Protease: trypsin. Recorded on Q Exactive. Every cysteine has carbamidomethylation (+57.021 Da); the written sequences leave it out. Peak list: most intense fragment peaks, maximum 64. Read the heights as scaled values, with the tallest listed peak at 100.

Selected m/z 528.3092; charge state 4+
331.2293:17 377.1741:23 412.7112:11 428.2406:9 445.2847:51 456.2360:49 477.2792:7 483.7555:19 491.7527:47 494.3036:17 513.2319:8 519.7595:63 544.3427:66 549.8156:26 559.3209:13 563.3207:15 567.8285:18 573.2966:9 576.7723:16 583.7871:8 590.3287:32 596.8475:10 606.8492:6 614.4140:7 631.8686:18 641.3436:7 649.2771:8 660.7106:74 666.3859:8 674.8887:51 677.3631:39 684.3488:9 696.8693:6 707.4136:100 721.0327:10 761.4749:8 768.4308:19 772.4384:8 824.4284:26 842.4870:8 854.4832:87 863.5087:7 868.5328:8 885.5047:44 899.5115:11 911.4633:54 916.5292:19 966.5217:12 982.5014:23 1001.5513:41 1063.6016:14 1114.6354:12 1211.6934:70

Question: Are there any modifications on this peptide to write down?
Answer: No, there is none to report.

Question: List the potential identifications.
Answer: IQVSNTKKPLFFYVNLAK, 99%

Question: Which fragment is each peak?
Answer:
  445.2847 y4
  544.3427 y5
  707.4136 y6
  854.4832 y7
  1001.5513 y8
  1114.6354 y9
  1211.6934 y10
  885.5047 y15++
  666.3859 y17+++

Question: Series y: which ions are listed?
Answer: y4, y5, y6, y7, y8, y9, y10, y15 and y17.

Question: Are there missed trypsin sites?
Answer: 1 (after K7).

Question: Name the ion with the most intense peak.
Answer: Peak at m/z 707.4136, assigned y6: the last 6 residues (YVNLAK), charge 1+.